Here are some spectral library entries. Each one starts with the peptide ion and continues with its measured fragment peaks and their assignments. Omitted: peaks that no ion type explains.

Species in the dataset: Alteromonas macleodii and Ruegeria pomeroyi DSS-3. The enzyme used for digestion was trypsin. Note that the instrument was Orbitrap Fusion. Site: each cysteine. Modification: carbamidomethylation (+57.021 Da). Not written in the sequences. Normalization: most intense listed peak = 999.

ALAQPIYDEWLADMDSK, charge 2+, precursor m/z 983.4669
ion 157.1335: 585 a2
ion 159.0917: 53 Imm-W
ion 183.1490: 292 int. PI-CO
ion 185.1284: 999 b2
ion 200.1029: 338 int. AQ
ion 211.1440: 223 int. PI
ion 234.1446: 205 y2
ion 256.1653: 386 b3
ion 313.1864: 79 int. LAQ
ion 349.1713: 97 y3
ion 374.2080: 75 int. PIY
ion 384.2245: 111 b4
ion 408.1400: 55 int. YDE
ion 431.1554: 70 int. DEW
ion 480.2130: 180 y4
ion 489.2338: 177 int. PIYD
ion 595.2377: 183 y5
ion 618.2758: 140 int. PIYDE
ion 666.2755: 283 y6
ion 779.3593: 241 y7
ion 791.8594: 74 y13 2+
ion 804.3553: 111 int. PIYDEW
ion 846.8815: 88 y14-H2O 2+
ion 965.4385: 170 y8
ion 1094.4802: 121 y9
ion 1209.5076: 168 y10
ion 1372.5707: 262 y11
ion 1485.6549: 51 y12
ion 1486.6643: 55 y12 M+1
ion 1582.7079: 625 y13
Match confidence: 99%

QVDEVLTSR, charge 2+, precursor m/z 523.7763
ion 158.0918: 50 y1-NH3
ion 175.1185: 200 y1
ion 200.1388: 418 a2
ion 210.1232: 177 b2-H2O
ion 211.1072: 153 b2-NH3
ion 217.0814: 83 int. DE-CO
ion 228.1336: 85 b2
ion 245.0761: 525 int. DE
ion 245.1224: 73 y2-NH3
ion 262.1502: 147 y2
ion 325.1497: 120 b3-H2O
ion 326.1326: 220 b3-NH3
ion 344.1439: 108 int. VDE
ion 346.1707: 69 y3-NH3
ion 363.1974: 440 y3
ion 454.1919: 91 b4-H2O
ion 455.1764: 173 b4-NH3
ion 459.2567: 40 y4-NH3
ion 476.2818: 828 y4
ion 514.7712: 713 precursor-H2O 2+
ion 553.2601: 43 b5-H2O
ion 575.3495: 482 y5
ion 686.3808: 90 y6-H2O
ion 704.3908: 299 y6
ion 801.4064: 51 y7-H2O
ion 819.4180: 999 y7
ion 918.4860: 93 y8
Match confidence: 99%

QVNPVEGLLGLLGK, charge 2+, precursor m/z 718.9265
ion 169.1333: 394 int. PV-CO
ion 197.1280: 187 int. PV
ion 200.1392: 999 a2
ion 204.1341: 487 y2
ion 210.1236: 324 b2-H2O
ion 211.1075: 278 b2-NH3
ion 228.1341: 519 b2
ion 311.1710: 112 int. VNP
ion 317.2180: 378 y3
ion 324.1663: 532 b3-H2O
ion 325.1483: 416 b3-NH3
ion 326.1732: 186 int. PVE
ion 342.1769: 297 b3
ion 383.1919: 115 int. PVEG
ion 422.2031: 145 b4-NH3
ion 430.3015: 93 y4
ion 487.3236: 448 y5
ion 496.2762: 119 int. PVEGL
ion 521.2709: 111 b5-NH3
ion 548.3418: 235 y11 2+
ion 600.4076: 307 y6
ion 709.9196: 281 precursor-H2O 2+
ion 770.5133: 548 y8
ion 881.5400: 112 y9-H2O
ion 899.5542: 638 y9
ion 989.5383: 106 b10-H2O
ion 998.6215: 152 y10
ion 1095.6763: 808 y11
ion 1209.7190: 496 y12
Match confidence: 99%